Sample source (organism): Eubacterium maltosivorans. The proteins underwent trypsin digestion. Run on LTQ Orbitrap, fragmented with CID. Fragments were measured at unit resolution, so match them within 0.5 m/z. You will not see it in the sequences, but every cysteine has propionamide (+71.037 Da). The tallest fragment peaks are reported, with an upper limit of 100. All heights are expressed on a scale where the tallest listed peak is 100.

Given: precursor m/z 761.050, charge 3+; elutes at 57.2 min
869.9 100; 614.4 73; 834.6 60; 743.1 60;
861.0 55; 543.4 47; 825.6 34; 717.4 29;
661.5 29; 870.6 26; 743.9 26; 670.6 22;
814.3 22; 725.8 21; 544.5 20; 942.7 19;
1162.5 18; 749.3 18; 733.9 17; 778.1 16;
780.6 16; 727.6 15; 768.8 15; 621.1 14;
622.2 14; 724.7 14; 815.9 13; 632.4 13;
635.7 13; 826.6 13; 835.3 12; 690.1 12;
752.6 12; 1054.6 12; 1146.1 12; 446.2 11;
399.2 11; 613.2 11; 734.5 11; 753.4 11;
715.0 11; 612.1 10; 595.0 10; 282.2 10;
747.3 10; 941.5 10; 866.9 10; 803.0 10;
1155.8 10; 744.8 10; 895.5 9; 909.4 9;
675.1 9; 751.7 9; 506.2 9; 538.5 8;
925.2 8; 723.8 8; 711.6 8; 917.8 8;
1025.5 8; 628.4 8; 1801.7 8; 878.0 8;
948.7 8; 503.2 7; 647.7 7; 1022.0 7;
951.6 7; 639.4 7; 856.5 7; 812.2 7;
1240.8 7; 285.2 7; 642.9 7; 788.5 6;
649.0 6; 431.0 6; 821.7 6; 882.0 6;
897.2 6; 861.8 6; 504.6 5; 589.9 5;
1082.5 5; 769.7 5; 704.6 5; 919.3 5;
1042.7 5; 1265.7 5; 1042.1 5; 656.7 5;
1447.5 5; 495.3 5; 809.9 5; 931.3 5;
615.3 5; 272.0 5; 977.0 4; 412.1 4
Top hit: TDATGDKEYTGTVQSIAPTAVR
Match confidence: 90%
Other candidates: none
Chemical formula: C96H157N27O37
Monoisotopic mass: 2280.1234 Da
Matched intensity: 40%
Bonds covered: 8 of 21
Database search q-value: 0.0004
Species: Eubacterium maltosivorans
Observed mass: 2280.128 Da
Stretches of unproven order: T1-D6, K7-T10, G11-T12, P18-R22
Marked peaks: {"446.2": "b5 or y4", "543.4": "y5", "544.5": "y5 M+1", "612.1": "b12-18^2+", "614.4": "y6", "615.3": "y6 M+1", "621.1": "b12^2+", "661.5": "b13-18^2+ or a7", "670.6": "b13^2+", "727.6": "y7 or y21^3+", "734.5": "b14^2+", "778.1": "b15^2+", "825.6": "b16-18^2+", "834.6": "b16^2+", "861.0": "y16^2+", "869.9": "b17^2+", "942.7": "y9", "1082.5": "b10", "1240.8": "b12"}